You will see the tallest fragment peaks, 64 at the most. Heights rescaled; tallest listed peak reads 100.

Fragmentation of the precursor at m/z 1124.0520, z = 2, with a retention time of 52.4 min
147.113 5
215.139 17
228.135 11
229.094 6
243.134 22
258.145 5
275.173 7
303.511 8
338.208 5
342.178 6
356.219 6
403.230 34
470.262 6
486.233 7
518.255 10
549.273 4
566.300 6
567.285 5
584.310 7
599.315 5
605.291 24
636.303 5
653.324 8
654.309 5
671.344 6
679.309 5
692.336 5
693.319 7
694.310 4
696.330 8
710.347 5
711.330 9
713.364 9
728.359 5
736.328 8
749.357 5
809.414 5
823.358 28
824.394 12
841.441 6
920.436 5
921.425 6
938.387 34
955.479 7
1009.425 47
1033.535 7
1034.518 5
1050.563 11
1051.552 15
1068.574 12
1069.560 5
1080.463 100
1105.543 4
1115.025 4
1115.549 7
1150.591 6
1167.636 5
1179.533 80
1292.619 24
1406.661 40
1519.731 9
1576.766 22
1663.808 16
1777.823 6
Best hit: EILNNSGLNIVAADSMSDGAQK (confidence 99%)
Calculated mass: 2246.0849 Da
Mass error: +2.0 ppm
Share of listed intensity explained: 84%
Source protein: Succinate--CoA ligase [ADP-forming] subunit beta (sucC, A0ABT6THP0)
Order taken from the database: E1-I2, G19-A20
Interpreted peaks:
y1+: 147.11
a2+: 215.14
int(LN): 228.14
int(NN): 229.09
b2+: 243.13
y2-NH3+: 258.15
y2+: 275.17
b3-H2O+: 338.21
int(LNN): 342.18
b3+: 356.22
y4+: 403.23
b4+: 470.26
y5+: 518.26
b5-H2O+: 566.30
b5-NH3+: 567.29
b5+: 584.31
y6+: 605.29
b6-H2O+: 653.32
b6-NH3+: 654.31
b6+: 671.34
b7-H2O+: 710.35
b7-NH3+: 711.33
b7+: 728.36
y7+: 736.33
y8+: 823.36
b8+: 841.44
y9+: 938.39
b9+: 955.48
y10+: 1009.43
b10-H2O+: 1050.56
b10-NH3+: 1051.55
b10+: 1068.57
y11+: 1080.46
precursor-NH3++: 1115.55
b11+: 1167.64
y12+: 1179.53
y13+: 1292.62
y14+: 1406.66
y15+: 1519.73
y16+: 1576.77
y17+: 1663.81
y18+: 1777.82

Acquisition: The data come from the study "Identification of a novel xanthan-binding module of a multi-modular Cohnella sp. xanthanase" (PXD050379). The sample was prepared from Cohnella sp. Protein digestion was performed with trypsin. MS instrument: Q Exactive HF | fragmentation: HCD.